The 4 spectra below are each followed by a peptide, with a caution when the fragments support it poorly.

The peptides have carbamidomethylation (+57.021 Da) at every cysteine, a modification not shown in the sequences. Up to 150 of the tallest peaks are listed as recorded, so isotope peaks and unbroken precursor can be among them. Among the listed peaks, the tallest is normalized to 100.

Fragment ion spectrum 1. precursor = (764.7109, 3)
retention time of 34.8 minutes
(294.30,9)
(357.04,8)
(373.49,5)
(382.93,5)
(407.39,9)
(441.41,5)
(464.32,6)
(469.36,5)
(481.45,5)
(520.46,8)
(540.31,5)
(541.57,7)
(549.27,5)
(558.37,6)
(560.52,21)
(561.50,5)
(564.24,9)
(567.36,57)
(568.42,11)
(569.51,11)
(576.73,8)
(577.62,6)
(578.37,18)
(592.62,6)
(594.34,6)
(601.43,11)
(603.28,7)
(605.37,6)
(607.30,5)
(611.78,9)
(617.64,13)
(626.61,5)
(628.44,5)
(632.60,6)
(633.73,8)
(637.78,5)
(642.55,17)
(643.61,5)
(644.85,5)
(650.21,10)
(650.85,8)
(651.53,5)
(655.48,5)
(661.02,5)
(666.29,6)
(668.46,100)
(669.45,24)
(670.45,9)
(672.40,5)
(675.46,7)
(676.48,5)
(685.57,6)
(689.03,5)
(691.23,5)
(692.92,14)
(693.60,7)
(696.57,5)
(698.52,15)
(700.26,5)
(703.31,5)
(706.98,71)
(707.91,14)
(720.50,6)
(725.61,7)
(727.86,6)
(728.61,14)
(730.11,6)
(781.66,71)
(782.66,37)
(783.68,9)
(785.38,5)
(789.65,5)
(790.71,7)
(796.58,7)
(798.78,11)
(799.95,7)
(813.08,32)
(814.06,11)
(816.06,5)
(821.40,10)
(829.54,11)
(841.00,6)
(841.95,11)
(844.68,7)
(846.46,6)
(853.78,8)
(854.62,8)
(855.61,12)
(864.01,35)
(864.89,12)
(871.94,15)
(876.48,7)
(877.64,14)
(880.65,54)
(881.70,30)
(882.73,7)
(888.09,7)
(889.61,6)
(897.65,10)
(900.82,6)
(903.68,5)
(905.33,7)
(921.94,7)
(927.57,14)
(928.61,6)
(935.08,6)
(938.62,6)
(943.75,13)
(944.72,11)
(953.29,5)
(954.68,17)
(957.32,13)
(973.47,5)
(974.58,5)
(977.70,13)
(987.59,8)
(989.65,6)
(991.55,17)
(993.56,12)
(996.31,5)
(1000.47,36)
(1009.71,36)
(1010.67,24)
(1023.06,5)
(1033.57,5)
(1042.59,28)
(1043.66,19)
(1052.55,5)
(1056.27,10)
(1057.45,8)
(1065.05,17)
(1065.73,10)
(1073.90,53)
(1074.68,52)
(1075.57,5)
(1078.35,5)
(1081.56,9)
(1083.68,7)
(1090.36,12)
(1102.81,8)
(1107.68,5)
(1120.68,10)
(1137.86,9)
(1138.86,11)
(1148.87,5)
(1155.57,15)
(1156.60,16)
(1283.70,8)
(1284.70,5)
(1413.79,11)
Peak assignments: y5 = 668.46, b11²⁺ = 706.98, y6 = 781.66, y4 = 567.36, y7 = 880.65, b17²⁺ = 1073.90, y6+i = 782.66, y8 = 1009.71, b13²⁺ = 813.08, y7+i = 881.70, b8 = 1042.59, y8+i = 1010.67, y5+i = 669.45, b8+i = 1043.66, b9²⁺ = 578.37, b10²⁺ = 642.55, b9 = 1155.57, b7 = 927.57, b15²⁺ = 943.75, y4+i = 568.42, b5 = 601.43, y9-NH3 = 1120.68, y9 = 1137.86, y3 = 407.39, y2 = 294.30, b10 = 1283.70, b7+i = 928.61, b10+i = 1284.70, b4-NH3 = 469.36
Best candidate: VDRDDYYDLQEVLTCLFK (almost certain, 99%)
Bond coverage: 12 of 17
Source protein: Probable helicase senataxin (Setx, A2AKX3)

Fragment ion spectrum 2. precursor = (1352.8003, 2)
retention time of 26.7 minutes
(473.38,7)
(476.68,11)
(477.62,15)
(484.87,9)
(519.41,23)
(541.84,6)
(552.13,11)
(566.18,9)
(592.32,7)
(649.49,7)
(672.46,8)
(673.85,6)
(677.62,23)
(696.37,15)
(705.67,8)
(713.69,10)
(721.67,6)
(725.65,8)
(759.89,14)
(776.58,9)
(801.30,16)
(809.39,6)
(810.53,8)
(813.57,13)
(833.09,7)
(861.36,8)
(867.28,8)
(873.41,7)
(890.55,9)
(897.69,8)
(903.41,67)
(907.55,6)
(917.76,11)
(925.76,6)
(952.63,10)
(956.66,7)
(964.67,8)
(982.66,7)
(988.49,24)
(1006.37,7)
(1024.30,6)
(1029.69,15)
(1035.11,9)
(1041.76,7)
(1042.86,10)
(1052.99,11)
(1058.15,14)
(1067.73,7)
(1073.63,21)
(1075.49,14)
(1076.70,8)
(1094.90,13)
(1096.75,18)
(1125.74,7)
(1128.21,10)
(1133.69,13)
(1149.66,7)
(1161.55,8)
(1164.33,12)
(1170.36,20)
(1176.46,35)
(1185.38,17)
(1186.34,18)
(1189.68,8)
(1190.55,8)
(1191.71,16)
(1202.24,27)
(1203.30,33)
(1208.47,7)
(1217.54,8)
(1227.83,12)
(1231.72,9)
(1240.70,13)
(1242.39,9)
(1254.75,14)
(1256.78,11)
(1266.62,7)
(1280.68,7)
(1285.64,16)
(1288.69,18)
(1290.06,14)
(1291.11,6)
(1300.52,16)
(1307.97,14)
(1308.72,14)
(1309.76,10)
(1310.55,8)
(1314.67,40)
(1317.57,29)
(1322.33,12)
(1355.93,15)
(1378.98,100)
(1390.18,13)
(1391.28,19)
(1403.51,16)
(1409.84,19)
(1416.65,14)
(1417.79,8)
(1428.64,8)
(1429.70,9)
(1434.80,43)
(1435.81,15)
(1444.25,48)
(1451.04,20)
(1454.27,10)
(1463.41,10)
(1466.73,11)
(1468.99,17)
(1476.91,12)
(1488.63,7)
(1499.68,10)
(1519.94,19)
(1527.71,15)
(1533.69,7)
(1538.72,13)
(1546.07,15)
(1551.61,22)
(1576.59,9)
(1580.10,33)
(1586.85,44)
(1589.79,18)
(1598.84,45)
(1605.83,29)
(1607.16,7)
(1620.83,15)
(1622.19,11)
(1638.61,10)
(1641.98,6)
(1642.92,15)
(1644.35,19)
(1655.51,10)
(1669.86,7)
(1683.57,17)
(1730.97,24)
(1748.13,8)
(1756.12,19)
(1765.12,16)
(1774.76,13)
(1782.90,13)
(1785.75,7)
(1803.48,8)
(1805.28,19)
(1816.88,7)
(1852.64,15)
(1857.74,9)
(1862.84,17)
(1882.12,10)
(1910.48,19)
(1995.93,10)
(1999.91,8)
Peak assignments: none
Best candidate: not identified

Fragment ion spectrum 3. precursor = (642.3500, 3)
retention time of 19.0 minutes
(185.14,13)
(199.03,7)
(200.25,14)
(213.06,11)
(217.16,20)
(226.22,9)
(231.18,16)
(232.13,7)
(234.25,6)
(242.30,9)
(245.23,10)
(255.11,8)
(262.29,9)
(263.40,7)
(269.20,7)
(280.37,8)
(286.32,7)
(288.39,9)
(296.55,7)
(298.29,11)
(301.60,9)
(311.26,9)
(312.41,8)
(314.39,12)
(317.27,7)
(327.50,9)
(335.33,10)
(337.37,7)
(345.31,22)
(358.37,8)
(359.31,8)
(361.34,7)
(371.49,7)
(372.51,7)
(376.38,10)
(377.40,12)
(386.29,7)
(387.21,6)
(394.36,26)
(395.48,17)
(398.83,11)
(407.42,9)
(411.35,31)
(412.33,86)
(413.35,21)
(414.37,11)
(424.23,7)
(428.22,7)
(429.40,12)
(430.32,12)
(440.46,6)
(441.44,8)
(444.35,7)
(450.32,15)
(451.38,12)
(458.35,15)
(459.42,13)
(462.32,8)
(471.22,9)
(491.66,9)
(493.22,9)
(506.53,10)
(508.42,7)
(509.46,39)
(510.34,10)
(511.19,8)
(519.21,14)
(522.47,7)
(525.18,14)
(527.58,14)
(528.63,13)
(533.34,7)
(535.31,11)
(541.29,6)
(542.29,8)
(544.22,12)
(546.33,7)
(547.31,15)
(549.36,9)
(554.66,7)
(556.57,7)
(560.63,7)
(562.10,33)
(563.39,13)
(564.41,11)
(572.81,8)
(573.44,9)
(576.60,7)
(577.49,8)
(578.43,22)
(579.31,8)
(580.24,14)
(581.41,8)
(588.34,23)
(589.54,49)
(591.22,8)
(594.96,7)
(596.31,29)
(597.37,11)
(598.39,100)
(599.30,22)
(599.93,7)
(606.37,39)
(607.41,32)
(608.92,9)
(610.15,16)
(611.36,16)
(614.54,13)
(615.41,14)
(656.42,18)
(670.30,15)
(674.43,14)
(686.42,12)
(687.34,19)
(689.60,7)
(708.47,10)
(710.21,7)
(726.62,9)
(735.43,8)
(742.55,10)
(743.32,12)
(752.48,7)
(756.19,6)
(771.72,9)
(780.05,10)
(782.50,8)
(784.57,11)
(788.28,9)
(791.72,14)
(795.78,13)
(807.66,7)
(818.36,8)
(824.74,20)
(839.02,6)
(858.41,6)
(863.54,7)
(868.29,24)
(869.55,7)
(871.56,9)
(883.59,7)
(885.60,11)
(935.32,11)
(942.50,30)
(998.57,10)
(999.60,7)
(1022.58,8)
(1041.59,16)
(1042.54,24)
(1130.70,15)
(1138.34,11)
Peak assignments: none
Best candidate: unassigned

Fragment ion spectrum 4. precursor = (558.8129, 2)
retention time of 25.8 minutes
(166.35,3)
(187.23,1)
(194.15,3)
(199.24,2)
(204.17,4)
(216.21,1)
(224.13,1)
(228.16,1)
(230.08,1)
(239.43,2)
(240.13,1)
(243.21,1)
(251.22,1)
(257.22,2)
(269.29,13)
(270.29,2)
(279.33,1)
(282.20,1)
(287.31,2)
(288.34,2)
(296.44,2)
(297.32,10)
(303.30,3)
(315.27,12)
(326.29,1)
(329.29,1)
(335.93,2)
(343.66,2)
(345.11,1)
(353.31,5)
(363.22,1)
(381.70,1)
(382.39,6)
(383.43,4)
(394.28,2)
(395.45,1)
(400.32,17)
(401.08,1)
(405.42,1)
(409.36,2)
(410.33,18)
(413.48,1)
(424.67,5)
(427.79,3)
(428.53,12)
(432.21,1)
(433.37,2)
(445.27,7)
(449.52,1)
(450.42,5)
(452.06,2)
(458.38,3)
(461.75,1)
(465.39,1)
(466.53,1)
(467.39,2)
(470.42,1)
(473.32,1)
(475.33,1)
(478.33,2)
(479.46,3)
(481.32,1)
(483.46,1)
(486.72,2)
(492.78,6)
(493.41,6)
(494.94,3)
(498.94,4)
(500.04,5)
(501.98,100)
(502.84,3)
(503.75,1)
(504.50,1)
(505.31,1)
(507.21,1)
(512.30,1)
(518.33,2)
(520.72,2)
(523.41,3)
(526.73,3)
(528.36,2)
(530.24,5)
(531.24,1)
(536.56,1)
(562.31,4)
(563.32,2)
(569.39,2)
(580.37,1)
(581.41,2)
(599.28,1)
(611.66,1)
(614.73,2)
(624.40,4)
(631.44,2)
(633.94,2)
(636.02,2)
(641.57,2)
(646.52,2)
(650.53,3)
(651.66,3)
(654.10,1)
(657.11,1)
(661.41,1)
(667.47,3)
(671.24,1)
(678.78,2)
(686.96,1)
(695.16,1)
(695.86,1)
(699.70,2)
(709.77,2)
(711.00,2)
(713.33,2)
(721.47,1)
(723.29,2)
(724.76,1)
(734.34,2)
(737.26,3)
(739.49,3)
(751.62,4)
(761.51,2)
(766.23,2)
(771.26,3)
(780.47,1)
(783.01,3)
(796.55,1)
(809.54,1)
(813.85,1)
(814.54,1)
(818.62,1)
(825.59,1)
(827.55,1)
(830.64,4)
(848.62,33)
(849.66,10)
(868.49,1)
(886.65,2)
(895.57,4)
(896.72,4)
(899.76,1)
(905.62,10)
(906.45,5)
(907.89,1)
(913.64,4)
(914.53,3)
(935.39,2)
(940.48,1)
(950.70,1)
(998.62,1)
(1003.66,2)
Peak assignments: y10²⁺ = 501.98, y8 = 848.62, b4 = 269.29, y8+i = 849.66, y9 = 905.62, y4 = 450.42, y9+i = 906.45, b10 = 913.64, b10-H2O = 895.57, y7 = 751.62, y2 = 204.17, y8-H2O = 830.64, y3 = 303.30, b8 = 667.47, b3-H2O = 194.15, y6 = 650.53, b10+i = 914.53
Best candidate: GGPGPTLSFVGK (almost certain, 99%)
Bond coverage: 8 of 11
Source protein: Telomerase RNA component interacting RNase (Trir, Q9D735)

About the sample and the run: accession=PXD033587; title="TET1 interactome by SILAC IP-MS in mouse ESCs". Organism(s): Mus musculus. Sample details: material: embryonic stem cells; silac mix: empty vector IP (light) vs Tet1 FLAG IP (heavy). Cleaved with trypsin. Instrument: LTQ Orbitrap Velos (fragmentation by CID). MS2 resolution: low (0.5 m/z tolerance).